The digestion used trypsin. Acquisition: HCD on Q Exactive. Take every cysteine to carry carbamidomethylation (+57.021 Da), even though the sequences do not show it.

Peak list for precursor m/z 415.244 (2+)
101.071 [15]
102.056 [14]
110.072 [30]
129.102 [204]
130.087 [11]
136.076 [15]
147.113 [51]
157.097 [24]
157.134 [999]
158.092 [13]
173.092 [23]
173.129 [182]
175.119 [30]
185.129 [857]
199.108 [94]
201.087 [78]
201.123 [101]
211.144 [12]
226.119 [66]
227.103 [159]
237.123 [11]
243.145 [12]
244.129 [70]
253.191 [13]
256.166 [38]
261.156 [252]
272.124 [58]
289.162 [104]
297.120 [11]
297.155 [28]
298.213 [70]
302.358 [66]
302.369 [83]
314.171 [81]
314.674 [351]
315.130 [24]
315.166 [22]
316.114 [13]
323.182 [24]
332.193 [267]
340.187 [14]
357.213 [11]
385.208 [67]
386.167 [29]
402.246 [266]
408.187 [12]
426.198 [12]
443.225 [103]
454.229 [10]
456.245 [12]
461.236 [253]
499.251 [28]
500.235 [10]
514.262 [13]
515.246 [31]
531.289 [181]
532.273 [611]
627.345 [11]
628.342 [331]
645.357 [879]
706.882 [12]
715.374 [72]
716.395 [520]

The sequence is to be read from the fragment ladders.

Precursor at m/z 415.244 and 2+, hence neutral mass 828.473 Da.

Start at 19.018 (water plus a proton) and follow the y series from the C-terminus:
y1 147.113: +128.095 = K
y2 261.156: +114.043 = N
y3 332.193: +71.037 = A
y4 461.236: +129.043 = E
y5 532.273: +71.037 = A
y6 645.357: +113.084 = L/I
y7 716.395: +71.038 = A
Difference between MH+ and the last y ion: 113.09 = L/I

b ladder from the N-terminus, baseline proton = 1.007:
b2 185.129: +184.122 = tentatively A + L/I, order unknown
b3 298.213: +113.084 = L/I

The matching peptide is LALAEANK; 828.471 Da is its calculated mass. Note that the steps do not separate L from I.

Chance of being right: 0.99
Marked peaks:
ion	m/z
y1	147.113
y2	261.156
y3	332.193
y4	461.236
y5	532.273
y6	645.357
y6^2	323.182
y7	716.395
b2	185.129
b3	298.213
y1-H2O	129.102
y1-NH3	130.087
y2-H2O	243.145
y2-NH3	244.129
y3-NH3	315.166
y4-H2O	443.225
y5-H2O	514.262
y5-NH3	515.246
y6-H2O	627.345
a2	157.134
internal AE-CO	173.092
internal AE	201.087
internal ALA	256.166
internal AEA	272.124
internal EAN-H2O	297.120
internal LAE	314.171
internal EAN	315.130
internal ALAE	385.208
internal AEAN	386.167
E immonium	102.056